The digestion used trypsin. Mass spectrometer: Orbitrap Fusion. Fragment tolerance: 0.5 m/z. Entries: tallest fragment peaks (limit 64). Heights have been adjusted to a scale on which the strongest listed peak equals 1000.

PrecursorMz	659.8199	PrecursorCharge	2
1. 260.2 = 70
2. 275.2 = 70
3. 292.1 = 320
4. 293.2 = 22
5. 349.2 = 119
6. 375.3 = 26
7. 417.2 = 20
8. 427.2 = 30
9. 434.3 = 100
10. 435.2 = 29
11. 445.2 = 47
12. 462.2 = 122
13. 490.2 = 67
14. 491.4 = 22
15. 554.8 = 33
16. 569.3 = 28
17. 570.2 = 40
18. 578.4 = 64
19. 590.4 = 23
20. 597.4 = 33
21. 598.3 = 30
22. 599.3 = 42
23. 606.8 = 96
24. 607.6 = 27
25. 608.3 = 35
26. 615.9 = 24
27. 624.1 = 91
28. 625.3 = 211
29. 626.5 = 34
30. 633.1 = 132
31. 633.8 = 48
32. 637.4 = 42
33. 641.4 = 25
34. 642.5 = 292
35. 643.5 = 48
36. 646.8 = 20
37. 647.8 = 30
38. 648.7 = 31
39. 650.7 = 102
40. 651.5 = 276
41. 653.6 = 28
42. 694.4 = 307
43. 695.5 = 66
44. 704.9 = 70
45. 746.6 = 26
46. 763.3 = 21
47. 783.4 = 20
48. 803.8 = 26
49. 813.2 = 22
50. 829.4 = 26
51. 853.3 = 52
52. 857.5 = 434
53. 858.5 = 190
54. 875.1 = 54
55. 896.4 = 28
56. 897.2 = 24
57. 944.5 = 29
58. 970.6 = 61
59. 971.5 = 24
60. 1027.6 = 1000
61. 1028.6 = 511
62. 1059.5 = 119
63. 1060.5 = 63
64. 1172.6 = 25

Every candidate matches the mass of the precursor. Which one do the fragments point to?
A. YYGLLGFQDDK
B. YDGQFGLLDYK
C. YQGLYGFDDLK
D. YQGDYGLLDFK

Answer: C
Matches (b and y ions) = 2 for A, 3 for B, 17 for C and 6 for D.

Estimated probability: 99%
Explained peaks: 260.2 (y2); 375.3 (y3); 490.2 (y4); 637.4 (y5); 694.4 (y6); 857.5 (y7); 970.6 (y8); 1027.6 (y9); 292.1 (b2); 349.2 (b3); 462.2 (b4); 625.3 (b5); 829.4 (b7); 944.5 (b8); 1059.5 (b9); 1172.6 (b10); 275.2 (b2-NH3); 445.2 (b4-NH3); 608.3 (b5-NH3); 434.3 (a4); 650.7 (p-H2O^2); 491.4 (y4+i); 695.5 (y6+i); 858.5 (y7+i); 971.5 (y8+i); 1028.6 (y9+i); 1060.5 (b9+i)